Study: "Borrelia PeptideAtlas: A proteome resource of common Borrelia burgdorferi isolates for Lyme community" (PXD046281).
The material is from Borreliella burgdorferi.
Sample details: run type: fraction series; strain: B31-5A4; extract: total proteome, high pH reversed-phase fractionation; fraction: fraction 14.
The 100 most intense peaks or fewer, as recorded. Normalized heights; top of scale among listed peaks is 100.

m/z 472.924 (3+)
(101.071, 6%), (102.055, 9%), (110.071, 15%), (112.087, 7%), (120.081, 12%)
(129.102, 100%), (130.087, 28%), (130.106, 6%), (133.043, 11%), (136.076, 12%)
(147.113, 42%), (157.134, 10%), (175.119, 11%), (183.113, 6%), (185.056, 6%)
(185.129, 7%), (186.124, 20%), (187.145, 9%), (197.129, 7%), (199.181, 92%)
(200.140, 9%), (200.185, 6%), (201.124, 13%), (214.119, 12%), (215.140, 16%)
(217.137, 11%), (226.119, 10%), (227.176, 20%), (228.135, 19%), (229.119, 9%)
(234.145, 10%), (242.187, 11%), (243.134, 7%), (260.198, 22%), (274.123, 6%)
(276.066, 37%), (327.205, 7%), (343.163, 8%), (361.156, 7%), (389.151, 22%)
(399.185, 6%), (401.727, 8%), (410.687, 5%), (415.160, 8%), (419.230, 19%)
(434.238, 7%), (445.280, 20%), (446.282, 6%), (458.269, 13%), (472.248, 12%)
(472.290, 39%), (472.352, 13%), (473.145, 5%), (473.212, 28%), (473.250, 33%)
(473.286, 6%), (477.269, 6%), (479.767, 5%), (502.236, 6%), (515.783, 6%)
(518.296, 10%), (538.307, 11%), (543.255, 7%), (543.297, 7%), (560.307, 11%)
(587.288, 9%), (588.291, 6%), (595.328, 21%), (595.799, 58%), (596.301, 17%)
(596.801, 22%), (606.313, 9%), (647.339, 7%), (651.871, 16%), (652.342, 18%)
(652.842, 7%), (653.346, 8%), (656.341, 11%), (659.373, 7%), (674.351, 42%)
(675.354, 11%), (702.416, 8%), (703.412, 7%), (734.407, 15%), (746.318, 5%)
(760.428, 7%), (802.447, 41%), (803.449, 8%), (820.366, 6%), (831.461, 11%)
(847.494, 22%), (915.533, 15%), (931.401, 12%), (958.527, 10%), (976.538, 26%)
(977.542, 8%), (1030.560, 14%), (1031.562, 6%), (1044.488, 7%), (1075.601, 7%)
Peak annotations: no assignments
Best candidate: unknown
Precursor neutral mass: 1415.750 Da